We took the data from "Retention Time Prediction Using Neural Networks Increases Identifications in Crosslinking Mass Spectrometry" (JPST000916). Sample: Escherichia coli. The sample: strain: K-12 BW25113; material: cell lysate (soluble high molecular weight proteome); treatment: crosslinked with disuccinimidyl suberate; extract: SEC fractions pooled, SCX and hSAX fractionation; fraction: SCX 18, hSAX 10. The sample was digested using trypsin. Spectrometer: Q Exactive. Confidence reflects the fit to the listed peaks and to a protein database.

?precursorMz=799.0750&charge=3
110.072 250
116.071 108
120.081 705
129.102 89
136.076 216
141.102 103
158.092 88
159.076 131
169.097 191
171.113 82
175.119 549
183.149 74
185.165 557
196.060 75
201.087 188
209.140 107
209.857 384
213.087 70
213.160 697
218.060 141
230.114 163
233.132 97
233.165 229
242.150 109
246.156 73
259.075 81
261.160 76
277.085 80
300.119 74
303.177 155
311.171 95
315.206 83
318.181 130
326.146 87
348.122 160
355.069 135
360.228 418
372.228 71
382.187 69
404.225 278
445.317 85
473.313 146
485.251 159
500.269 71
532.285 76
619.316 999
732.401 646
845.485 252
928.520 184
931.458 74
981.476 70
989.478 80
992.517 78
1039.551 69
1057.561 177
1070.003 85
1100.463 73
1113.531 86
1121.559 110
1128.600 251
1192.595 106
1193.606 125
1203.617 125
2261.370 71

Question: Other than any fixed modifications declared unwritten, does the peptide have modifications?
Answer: Yes, namely carbamidomethylation on C11 and oxidation on M16.

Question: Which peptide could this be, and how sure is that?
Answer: IVFLGAGSAGC[Carbamidomethyl]GIAEM[Oxidation]IISQTQR - 99%

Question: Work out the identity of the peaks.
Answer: 175.12 = y1 +R, 303.18 = y2 +Q, 404.23 = y3 +T, 532.29 = y4 +Q, 619.32 = y5 +S, 732.40 = y6 +I, 845.49 = y7 +I, 992.52 = y8 +M[Oxidation], 1121.56 = y9 +E, 1192.60 = y10 +A, 213.16 = b2 +IV, 360.23 = b3 +F, 473.31 = b4 +L, 1203.62 = b13, 158.09 = y1-NH3, 928.52 = y8-CH4SO, 1057.56 = y9-CH4SO, 1128.60 = y10-CH4SO, 185.17 = a2, 445.32 = a4, 159.08 = int. SA, 171.11 = int. LG, 201.09 = int. AE, 218.06 = int. GC[Carbamidomethyl], 230.11 = int. QT, 233.17 = int. FL-CO, 242.15 = int. LGA, 259.08 = int. EM[Oxidation]-H2O, 261.16 = int. FL, 277.09 = int. EM[Oxidation], 318.18 = int. FLG, 348.12 = int. AEM[Oxidation], 120.08 = Imm-F, 1193.61 = y10+i